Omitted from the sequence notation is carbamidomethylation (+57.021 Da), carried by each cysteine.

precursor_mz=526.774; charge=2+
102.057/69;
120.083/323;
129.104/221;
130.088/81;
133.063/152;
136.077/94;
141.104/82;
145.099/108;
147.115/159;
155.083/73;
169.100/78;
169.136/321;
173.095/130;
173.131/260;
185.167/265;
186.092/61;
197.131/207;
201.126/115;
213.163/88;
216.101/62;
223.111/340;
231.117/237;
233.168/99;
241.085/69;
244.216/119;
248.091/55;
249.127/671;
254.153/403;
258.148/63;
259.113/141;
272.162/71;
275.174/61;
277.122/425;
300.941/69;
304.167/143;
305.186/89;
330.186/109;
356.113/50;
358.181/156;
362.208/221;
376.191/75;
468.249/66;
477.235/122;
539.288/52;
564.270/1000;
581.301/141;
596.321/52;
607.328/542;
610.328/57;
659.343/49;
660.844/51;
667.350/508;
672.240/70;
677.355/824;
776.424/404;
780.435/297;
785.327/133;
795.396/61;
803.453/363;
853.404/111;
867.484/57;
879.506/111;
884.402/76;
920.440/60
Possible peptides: {"EFVISDSQK": "firm"}
Modifications: none
Elemental formula: C46H73N11O17
Theoretical neutral mass: 1051.5186 Da
Backbone bonds with an ion: 7 of 8
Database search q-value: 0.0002
Protein: Glycine--tRNA ligase beta subunit (glyS, A0AAW9K0B3)
Protein positions: 209-217
Residues whose order the peaks leave open: E1-F2
Assigned peaks: 102.057 a1, 120.083 imm(F), 129.104 y1-H2O, 130.088 y1-NH3, 147.115 y1, 173.131 internal-IS-CO, 185.167 internal-VI-CO, 201.126 internal-IS, 213.163 internal-VI, 216.101 internal-SQ, 249.127 a2, 258.148 y2-NH3, 259.113 b2-H2O, 275.174 y2, 277.122 b2, 358.181 b3-H2O, 362.208 y3, 376.191 b3, 477.235 y4, 564.270 y5, 659.343 y6-H2O, 677.355 y6, 776.424 y7

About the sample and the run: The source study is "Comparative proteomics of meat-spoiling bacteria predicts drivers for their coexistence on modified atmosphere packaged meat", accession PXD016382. Proteolysis was carried out with trypsin. Run on Q Exactive HF-X, fragmented with HCD.